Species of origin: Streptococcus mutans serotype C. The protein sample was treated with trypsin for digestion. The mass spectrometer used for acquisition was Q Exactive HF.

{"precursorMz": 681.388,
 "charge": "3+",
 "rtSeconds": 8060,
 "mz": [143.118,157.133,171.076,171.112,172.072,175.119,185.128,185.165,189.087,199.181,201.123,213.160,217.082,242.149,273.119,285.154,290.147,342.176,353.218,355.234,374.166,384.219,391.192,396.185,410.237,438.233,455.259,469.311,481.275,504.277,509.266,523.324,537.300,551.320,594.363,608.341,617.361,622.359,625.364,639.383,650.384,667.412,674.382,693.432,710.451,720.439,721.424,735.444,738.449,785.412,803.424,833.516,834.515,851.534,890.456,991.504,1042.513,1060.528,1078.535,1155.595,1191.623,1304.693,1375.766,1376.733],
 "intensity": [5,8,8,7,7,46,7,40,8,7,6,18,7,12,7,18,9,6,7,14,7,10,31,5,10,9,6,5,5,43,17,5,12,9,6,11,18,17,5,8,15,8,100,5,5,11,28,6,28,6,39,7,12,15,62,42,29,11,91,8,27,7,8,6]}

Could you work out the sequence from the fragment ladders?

The neutral mass is 2041.142 Da for the 3+ precursor at m/z 681.388.

In the y series, reading runs from the C-terminus and begins at water plus a proton (19.018):
y1 175.119: +156.101 = R
y2 290.147: +115.028 = D
y3 391.192: +101.045 = T
y4 504.277: +113.085 = L/I
y5 617.361: +113.084 = L/I
y6 674.382: +57.021 = G
y7 803.424: +129.042 = E
y8 890.456: +87.032 = S
y9 991.504: +101.048 = T
y10 1078.535: +87.031 = S
y11 1191.623: +113.088 = L/I
y12 1304.693: +113.070 = L/I
The last y ion falls 737.46 short of MH+, which corresponds to a gap (residues unknown)

Here is the b series, read from the N-terminus and starting from a proton (1.007):
b2 213.160: +212.153 = possibly L/I + V
b4 384.219: +171.059 = possibly G + N
b? 667.412: +283.193 = a gap (residues unknown)
b? 738.449: +71.037 = A
b? 851.534: +113.085 = L/I

That gives <212.153><171.059><283.193>ALLSTSEGLLTDR; these steps do not settle the rest. L stands for leucine or isoleucine, which have the same mass.

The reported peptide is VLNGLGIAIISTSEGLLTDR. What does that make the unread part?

Gap 212.153 -> VL (212.152)
Gap 171.059 -> NG (171.064)
Gap 283.193 -> LGI (283.190)
Peptide mass: 2041.142 Da (calculated).

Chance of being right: 99%
Marked peaks:
143.118 → int(GL-CO)
157.133 → int(IA-CO)
171.076 → int(ST-H2O)
171.112 → int(GL)
172.072 → int(NG)
175.119 → y1
185.128 → int(IA)
185.165 → a2
189.087 → int(ST)
201.123 → int(IS)
213.160 → b2
217.082 → int(SE)
242.149 → int(GIA)
273.119 → y2-NH3
285.154 → int(LNG)
290.147 → y2
342.176 → int(NGLG)
355.234 → int(LGIA)
374.166 → y3-NH3
384.219 → b4
391.192 → y3
504.277 → y4
537.300 → b6-NH3
617.361 → y5
650.384 → b7-NH3
667.412 → b7
674.382 → y6
710.451 → a8
720.439 → b8-H2O
721.424 → b8-NH3
738.449 → b8
785.412 → y7-H2O
803.424 → y7
833.516 → b9-H2O
851.534 → b9
890.456 → y8
991.504 → y9
1060.528 → y10-H2O
1078.535 → y10
1191.623 → y11
1304.693 → y12